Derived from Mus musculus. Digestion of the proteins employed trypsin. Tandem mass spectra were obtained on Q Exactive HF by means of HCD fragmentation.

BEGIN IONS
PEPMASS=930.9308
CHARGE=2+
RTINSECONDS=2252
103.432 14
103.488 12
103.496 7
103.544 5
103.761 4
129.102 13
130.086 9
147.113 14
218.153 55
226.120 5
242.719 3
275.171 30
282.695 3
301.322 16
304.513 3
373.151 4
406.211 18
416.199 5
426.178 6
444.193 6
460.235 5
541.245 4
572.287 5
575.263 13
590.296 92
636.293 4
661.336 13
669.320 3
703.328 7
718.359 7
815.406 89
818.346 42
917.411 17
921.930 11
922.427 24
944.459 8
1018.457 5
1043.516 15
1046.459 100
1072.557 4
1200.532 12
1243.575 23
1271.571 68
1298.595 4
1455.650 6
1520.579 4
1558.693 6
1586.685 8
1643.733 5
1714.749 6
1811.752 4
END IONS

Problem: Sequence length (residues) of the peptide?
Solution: Length: 18 residues.

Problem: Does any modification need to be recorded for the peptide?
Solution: No, none.

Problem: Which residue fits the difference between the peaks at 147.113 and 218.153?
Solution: The step is 71.040; alanine (A) has residue mass 71.037 and matches it.

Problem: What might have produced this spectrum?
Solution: MTARDQDVEPGAPSMGAK
Probability correct: 0.99

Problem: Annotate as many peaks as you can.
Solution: 129.10 y(1)-H2O+, 130.09 y(1)-NH3+, 147.11 y(1)+, 218.15 y(2)+, 226.12 int. PGA, 275.17 y(3)+, 406.21 y(4)+, 444.19 int. PSMGA, 460.24 b(4)+, 541.25 int. PGAPSM, 572.29 y(6)-H2O+, 575.26 b(5)+, 590.30 y(6)+, 636.29 b(12)++, 661.34 y(7)+, 703.33 b(6)+, 718.36 y(8)+, 815.41 y(9)+, 818.35 b(7)+, 917.41 b(8)+, 921.93 precursor-H2O++, 922.43 precursor-NH3++, 944.46 y(10)+, 1018.46 a(9)+, 1043.52 y(11)+, 1046.46 b(9)+, 1200.53 b(11)+, 1243.58 a(12)+, 1271.57 b(12)+, 1455.65 b(14)+, 1558.69 a(15)+, 1586.69 b(15)+, 1643.73 b(16)+, 1714.75 b(17)+